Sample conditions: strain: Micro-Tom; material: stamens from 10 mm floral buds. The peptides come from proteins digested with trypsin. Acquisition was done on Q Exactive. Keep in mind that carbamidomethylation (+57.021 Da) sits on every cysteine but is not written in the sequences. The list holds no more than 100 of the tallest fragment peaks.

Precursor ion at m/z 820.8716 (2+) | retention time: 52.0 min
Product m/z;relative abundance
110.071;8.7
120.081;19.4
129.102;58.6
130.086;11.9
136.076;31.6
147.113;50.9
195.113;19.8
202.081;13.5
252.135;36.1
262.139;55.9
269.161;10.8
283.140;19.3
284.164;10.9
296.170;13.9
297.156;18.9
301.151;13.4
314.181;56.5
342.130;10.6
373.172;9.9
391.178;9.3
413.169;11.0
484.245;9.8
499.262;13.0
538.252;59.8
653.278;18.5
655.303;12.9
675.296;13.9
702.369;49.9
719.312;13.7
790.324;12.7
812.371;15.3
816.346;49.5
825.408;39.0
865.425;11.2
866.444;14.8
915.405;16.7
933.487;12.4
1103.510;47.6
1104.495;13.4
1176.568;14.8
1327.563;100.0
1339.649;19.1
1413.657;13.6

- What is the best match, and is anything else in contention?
  KGQPEDAVYDFEDK (confidence 99%)

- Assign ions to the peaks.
  imm. F = 120.081, y1-H2O = 129.102, y1-NH3 = 130.086, imm. Y = 136.076, y1 = 147.113, y2 = 262.139, int GQP = 283.140, b3-H2O = 296.170, b3-NH3 = 297.156, b3 = 314.181, int PED = 342.130, y3-H2O = 373.172, y3 = 391.178, y4 = 538.252, y5 = 653.278, b6 = 655.303, int PEDAVY = 675.296, y12-H2O²⁺ = 719.312, y6 = 816.346, b8 = 825.408, y7 = 915.405, b10 = 1103.510, y11 = 1327.563

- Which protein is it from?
  Serine hydroxymethyltransferase (LOC101256090, A0A3Q7GNF6), residues 265 to 278; number of other genes with the same peptide: 1.

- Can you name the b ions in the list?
  b3, b6, b8 and b10.

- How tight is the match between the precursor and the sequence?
  The error is -4.8 ppm relative to the theoretical m/z of 820.8756.

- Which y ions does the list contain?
  y1, y2, y3, y4, y5, y6, y7 and y11.